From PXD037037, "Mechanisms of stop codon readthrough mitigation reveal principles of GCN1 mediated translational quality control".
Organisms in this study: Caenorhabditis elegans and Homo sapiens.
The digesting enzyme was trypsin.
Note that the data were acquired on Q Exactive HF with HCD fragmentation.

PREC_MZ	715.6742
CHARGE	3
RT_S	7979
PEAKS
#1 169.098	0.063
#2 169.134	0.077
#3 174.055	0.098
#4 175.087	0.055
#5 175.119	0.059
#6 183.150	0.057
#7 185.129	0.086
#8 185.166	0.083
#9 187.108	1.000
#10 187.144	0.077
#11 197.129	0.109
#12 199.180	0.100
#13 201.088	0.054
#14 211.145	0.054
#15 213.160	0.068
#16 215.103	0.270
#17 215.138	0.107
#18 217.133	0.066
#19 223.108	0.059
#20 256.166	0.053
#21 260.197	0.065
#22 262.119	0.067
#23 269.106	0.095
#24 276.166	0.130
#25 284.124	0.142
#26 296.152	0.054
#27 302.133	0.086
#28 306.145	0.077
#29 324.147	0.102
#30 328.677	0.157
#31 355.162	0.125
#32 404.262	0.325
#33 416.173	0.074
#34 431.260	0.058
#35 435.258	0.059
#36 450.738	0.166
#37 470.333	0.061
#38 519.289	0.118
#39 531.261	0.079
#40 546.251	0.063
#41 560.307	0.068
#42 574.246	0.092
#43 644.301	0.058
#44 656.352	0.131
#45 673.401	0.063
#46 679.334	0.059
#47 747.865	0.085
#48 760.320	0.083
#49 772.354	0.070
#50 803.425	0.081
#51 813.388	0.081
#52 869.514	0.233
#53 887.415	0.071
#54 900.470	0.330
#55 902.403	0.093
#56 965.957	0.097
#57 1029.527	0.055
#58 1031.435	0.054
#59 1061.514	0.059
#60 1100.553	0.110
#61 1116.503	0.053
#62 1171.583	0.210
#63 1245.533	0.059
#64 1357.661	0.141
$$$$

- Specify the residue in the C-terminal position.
  K (lysine).

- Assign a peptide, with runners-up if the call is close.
  DVSAFMHWAAEPFHDTRK (99%)

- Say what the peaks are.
  m/z 187.108: a2
m/z 900.470: y7
m/z 404.262: y3
m/z 215.103: b2
m/z 1171.583: y10
m/z 450.738: y7++
m/z 328.677: y5++
m/z 284.124: b3-H2O
m/z 1357.661: y11
m/z 656.352: y5
m/z 355.162: b4-H2O
m/z 519.289: y4
m/z 1100.553: y9
m/z 324.147: int(HW)
m/z 965.957: y16++
m/z 269.106: int(MH)
m/z 302.133: b3
m/z 747.865: y12++
m/z 803.425: y6
m/z 813.388: y13++
m/z 306.145: int(SAF)
m/z 416.173: int(FMH)
m/z 679.334: y11++
m/z 1245.533: b11
m/z 644.301: y16+++
m/z 1029.527: y8
m/z 201.088: int(AE)
m/z 296.152: int(HW-CO)
m/z 1116.503: b10